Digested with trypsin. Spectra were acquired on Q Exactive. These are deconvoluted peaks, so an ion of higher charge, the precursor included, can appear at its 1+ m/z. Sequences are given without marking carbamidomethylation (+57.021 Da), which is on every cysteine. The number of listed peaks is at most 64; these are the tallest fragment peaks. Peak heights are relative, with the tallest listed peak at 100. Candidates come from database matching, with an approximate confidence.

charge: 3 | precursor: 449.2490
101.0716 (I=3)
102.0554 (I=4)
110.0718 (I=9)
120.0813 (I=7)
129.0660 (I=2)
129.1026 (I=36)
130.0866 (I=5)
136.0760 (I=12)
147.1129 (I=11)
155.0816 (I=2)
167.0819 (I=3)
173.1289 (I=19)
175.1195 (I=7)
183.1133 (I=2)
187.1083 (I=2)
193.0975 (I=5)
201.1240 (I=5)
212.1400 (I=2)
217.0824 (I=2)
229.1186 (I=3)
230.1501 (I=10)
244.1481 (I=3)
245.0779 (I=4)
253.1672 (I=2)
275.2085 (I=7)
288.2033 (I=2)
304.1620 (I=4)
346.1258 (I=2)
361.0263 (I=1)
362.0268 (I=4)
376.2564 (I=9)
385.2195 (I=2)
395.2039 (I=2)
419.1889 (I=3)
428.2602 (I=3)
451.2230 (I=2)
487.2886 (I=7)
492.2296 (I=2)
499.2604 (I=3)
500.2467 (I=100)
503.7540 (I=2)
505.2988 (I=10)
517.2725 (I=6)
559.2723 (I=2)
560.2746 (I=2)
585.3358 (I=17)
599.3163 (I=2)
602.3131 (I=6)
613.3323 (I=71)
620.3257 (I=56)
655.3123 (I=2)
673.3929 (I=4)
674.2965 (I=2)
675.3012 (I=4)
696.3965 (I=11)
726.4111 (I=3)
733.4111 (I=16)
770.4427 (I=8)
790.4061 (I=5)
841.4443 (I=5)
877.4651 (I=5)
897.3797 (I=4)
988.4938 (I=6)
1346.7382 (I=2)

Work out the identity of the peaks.
y1 (147.1129), y2 (275.2085), y3 (376.2564), y4 (505.2988), y5 (620.3257), y6 (733.4111), b3 (385.2195), b4 (500.2467), b5 (613.3323), b6 (726.4111), b7 (841.4443), y1-18 (129.1026), y1-17 (130.0866), y4-18 (487.2886), y4-18^2 (244.1481), y5-18 (602.3131), b2-17 (253.1672), a5 (585.3358), int. DI-28 (201.1240), int. TK-18 (212.1400), int. DE-28 (217.0824), int. DI (229.1186), int. TK (230.1501), int. DE (245.0779), int. DET (346.1258), imm E (102.0554)

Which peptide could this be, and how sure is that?
LRN[Deamidated]DILDETKK
ID confidence: very strong, 99%

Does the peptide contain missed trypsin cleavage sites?
The sequence shows 2: after R2 and K10.

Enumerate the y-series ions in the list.
y1, y2, y3, y4, y5 and y6.

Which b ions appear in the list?
b3, b4, b5, b6 and b7.